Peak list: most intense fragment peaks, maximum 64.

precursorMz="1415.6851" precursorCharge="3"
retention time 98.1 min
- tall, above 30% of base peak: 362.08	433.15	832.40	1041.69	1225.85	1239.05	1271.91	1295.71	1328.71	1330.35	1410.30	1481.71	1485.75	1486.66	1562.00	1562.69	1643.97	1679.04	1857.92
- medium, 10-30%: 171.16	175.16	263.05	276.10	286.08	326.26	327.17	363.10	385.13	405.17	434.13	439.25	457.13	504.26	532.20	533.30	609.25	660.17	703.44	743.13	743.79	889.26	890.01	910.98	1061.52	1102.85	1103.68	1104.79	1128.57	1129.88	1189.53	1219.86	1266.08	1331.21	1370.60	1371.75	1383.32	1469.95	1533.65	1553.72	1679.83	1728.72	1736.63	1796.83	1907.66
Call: FDVAVGANDAYGQYDENLVQRVPKDVFMGVDELQVGMR
ID confidence: confident
Mods: none | Chemical formula: C186H286N50O60S2 | Monoisotopic mass: 4244.0307 Da | Precursor error: +0.7 ppm | Cleavages seen: 18 of 37 | Neutral mass: 4244.033 Da | Residues whose order the peaks leave open: F1-D2, G6-A7, A10-Y11, Q13-D15, N17-V19, Q20-V22, P23-D25, V26-D31, L33-V35, G36-M37
Peaks accounted for:
* 175.16 = y1
* 263.05 = b2
* 362.08 = b3
* 363.10 = y3
* 405.17 = a4
* 433.15 = b4
* 434.13 = b4 isotope
* 504.26 = a5
* 532.20 = b5
* 660.17 = b7
* 703.44 = y6
* 832.40 = y7
* 889.26 = b9
* 910.98 = y16++
* 1041.69 = y27+++
* 1102.85 = y19++
* 1266.08 = y22++
* 1271.91 = y34+++
* 1295.71 = y35+++
* 1328.71 = y36+++
* 1330.35 = y23++
* 1383.32 = b25++
* 1533.65 = y26++
* 1562.00 = y27++
* 1562.69 = b28-H2O++
* 1679.04 = y29++
* 1736.63 = y30++

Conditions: Peptides were generated by digestion with trypsin. The measurements used Orbitrap Fusion as the mass spectrometer and HCD for fragmentation. MS2 resolution: low (0.5 m/z tolerance).